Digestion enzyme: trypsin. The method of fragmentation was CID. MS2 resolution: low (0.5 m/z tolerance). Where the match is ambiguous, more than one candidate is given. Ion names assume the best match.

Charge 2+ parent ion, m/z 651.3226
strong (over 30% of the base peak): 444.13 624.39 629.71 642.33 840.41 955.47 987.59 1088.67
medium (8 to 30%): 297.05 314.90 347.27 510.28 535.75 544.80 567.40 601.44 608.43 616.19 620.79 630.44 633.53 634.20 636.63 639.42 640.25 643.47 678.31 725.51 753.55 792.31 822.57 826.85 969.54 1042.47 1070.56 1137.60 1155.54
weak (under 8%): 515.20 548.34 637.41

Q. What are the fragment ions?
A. y_3 +SIK at 347.27; y_4 +Y at 510.28; y_5 +G at 567.40; y_6 +G at 624.39; y_7 +T at 725.51; y_8 +D at 840.41; y_9 +F at 987.59; y_10 +T at 1088.67; y_10²⁺ at 544.80; y_11²⁺ +I at 601.44; b_6 at 678.31; b_8 +GG at 792.31; b_9 +Y at 955.47; b_10 +S at 1042.47; b_11 +I at 1155.54; y_9-H2O at 969.54; y_10-H2O at 1070.56; b_11-H2O at 1137.60; parent-H2O²⁺ at 642.33

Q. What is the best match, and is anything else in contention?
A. {"[+43.0058]-GITFDTGGYSIK": "85%"}

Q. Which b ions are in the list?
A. b6, b8, b9, b10 and b11.

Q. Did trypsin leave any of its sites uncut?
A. Missed sites: 0.